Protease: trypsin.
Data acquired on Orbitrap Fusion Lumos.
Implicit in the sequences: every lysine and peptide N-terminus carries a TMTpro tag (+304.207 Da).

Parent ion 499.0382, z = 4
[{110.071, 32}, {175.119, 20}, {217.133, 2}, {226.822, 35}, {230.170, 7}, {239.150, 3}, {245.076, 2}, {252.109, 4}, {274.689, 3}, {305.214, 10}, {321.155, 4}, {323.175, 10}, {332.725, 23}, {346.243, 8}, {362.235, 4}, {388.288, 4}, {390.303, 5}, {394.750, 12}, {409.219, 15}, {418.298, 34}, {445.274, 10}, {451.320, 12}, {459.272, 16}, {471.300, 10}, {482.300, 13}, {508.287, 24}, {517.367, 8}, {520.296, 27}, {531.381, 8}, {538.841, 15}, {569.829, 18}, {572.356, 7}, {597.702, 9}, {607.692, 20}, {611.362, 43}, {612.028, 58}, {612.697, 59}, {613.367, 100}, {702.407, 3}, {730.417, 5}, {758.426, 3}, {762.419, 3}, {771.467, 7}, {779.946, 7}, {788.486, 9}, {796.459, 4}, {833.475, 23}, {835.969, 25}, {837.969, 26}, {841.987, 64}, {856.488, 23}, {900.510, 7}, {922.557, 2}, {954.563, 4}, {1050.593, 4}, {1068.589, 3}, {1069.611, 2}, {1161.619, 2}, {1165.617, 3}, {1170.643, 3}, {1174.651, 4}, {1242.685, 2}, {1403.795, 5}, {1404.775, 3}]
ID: LIEQHNVPLHVAYR
Confidence: 99%
Modifications: only the fixed ones
Chemical formula: C85[13C]7H146N24[15N]2O23
Mass error: +0.4 ppm
Intensity explained: 24%
Bonds covered: 11 of 13
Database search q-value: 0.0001
Observed mass: 1992.124 Da
Order taken from the database: E3-Q4, A12-Y13
Assignments:
- 175.119: y1
- 409.219: y3
- 508.287: y4
- 323.175: y5++
- 758.426: y6
- 1068.589: y9
- 418.298: b1
- 531.381: b2
- 788.486: b4
- 520.296: b6++
- 569.829: b7++
- 321.155: y2-NH3
- 390.303: a1
- 110.071: imm. H
- 305.214: intact tag